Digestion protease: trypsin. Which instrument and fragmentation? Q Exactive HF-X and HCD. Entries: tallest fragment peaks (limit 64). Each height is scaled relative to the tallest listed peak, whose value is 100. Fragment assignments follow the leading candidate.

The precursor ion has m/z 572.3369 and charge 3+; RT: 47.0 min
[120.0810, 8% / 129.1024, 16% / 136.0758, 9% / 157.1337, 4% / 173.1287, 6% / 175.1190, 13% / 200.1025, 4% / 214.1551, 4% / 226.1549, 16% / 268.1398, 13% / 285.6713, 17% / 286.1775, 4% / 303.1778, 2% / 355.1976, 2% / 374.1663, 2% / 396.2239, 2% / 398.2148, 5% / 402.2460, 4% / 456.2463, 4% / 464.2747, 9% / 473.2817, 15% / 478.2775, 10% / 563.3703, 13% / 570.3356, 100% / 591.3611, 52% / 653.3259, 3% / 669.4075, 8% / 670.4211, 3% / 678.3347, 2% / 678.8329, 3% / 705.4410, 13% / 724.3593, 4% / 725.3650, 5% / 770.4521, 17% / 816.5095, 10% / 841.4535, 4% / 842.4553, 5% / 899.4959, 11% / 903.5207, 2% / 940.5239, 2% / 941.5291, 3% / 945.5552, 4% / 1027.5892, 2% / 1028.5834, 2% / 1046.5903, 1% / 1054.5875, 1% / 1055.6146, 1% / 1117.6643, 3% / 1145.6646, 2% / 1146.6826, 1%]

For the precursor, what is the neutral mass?
The neutral mass is 1713.989 Da, from (m/z − 1.00728) × 3.

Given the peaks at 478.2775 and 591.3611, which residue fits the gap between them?
The residue mass of leucine or isoleucine (L/I) is 113.0841, which matches the gap of 113.0836.

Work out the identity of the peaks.
y1 = 175.1190, int(PK) = 226.1549, b2 = 268.1398, y5++ = 285.6713, y2 = 303.1778, int(PKE) = 355.1976, int(PAVQ) = 396.2239, y3 = 402.2460, int(PKET) = 456.2463, b8-H2O++ = 464.2747, y4 = 473.2817, b4 = 478.2775, a5 = 563.3703, y5 = 570.3356, b5 = 591.3611, y6 = 669.4075, y7 = 770.4521, b7 = 816.5095, y8 = 899.4959, b8 = 945.5552, y9 = 1027.5892, b9-H2O = 1028.5834, b9 = 1046.5903, b10 = 1145.6646

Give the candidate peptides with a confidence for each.
1. (pyro)-QRPLLPKETVPAVQR | 0.99

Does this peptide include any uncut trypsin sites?
Missed cleavages: 1; C-terminal to K7.

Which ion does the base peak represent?
Ion y5 is the peak at m/z 570.3356: the last 5 residues (PAVQR), charge 1+.

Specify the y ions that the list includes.
y1, y2, y3, y4, y5, y6, y7, y8 and y9.